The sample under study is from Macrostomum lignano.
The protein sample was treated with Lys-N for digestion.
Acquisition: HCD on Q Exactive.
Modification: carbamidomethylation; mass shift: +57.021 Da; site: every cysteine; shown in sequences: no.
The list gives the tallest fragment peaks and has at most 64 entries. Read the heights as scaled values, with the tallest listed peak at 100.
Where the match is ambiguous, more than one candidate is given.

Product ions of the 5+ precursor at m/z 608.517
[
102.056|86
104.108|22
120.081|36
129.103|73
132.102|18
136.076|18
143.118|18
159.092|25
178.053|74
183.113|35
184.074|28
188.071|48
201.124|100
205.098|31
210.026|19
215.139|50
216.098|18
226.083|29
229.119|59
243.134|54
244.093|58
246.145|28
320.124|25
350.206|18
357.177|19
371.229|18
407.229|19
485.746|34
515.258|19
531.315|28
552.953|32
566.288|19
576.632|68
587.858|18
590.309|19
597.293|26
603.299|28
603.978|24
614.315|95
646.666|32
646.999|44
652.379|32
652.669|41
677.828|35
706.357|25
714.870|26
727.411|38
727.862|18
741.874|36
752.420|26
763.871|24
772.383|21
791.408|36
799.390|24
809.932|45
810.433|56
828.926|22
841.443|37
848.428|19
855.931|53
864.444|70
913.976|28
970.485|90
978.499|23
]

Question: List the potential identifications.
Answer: KLEQDINELEVALDNANRARAEGDKNL - 0.99

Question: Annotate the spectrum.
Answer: b5 = 614.315, b8 = 970.485, immonium E = 102.056, y16++ = 864.444, y16+++ = 576.632, y2-NH3 = 229.119, y16-NH3++ = 855.931, y18+++ = 652.669, b7 = 841.443, b8++ = 485.746, y15+++ = 552.953, y2 = 246.145, y17++ = 913.976, y13++ = 714.870, b5-NH3 = 597.293, y13-NH3++ = 706.357, y14-NH3++ = 763.871, y18++ = 978.499, y15++ = 828.926, y14++ = 772.383, y14+++ = 515.258, int QDI = 357.177, b3 = 371.229, y1 = 132.102

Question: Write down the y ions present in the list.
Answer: y1, y2, y13, y14, y15, y16, y17 and y18.

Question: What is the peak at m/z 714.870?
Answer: m/z 714.870, ion y13++, the last 13 residues (NANRARAEGDKNL), charge 2+.

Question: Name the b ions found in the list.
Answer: b3, b5, b7 and b8.

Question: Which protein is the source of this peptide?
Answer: Paramyosin (A0A1I8JI03), residues 1643 to 1669 (shared; other genes: 3).